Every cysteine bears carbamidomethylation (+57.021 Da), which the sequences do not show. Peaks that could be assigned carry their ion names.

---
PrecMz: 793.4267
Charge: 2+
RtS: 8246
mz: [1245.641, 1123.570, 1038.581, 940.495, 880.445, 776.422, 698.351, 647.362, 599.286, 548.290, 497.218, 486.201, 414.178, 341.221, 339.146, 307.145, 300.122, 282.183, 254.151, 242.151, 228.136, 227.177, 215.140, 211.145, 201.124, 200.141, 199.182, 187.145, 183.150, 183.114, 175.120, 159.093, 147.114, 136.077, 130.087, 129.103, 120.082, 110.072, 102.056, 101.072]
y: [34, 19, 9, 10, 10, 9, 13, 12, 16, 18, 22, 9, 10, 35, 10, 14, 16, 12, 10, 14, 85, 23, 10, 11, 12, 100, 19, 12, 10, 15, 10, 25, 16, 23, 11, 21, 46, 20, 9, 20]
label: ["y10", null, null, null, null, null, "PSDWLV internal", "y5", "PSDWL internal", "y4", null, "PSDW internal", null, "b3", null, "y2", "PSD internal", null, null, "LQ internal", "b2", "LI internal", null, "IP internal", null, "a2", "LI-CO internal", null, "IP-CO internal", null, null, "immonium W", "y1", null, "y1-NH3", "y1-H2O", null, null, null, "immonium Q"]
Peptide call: NLIPSDWLVLQCK
Est. probability: 99%
Calculated mass: 1584.8334 Da
Intensity explained: 65%
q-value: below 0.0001
Taxon: Candida albicans
Residues whose order the peaks leave open: N1-L2, P4-L8, L10-Q11

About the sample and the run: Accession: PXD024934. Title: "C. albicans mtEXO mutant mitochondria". Species: Candida albicans. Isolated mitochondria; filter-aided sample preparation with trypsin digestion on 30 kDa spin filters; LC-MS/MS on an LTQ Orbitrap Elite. Recorded for this sample: material: isolated mitochondria; extract: FASP trypsin digest. Proteolysis: trypsin. Peptides were fragmented with HCD and the spectra were recorded on LTQ Orbitrap Elite.